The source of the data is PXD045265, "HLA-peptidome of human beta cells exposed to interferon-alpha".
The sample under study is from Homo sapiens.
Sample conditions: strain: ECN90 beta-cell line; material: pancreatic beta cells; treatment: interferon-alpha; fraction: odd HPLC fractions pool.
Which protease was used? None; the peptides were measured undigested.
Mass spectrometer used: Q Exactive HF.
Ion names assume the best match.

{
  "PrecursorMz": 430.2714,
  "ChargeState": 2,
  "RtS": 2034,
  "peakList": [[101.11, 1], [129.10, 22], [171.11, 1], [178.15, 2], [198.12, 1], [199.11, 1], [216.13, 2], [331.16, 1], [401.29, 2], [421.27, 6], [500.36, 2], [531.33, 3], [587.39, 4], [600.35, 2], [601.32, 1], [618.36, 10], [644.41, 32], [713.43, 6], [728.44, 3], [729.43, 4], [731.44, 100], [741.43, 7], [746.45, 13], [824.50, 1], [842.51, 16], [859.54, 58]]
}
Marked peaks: 101.11 (a1), 198.12 (b2-18), 199.11 (b2-17), 216.13 (b2), 331.16 (SGSV internal), 401.29 (y3), 421.27 (parent-18^2), 500.36 (y4), 587.39 (y5), 644.41 (y6), 713.43 (y7-18), 728.44 (b7), 731.44 (y7), 859.54 (parent)
Putative peptide: KSGSVIRL [secure, 99%]
Modifications: none | Matched intensity: 73% | Cleavages seen: 6 of 7 | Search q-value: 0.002 | Measured neutral mass: 858.528 Da | Order not fixed by the main ion series: I6-R7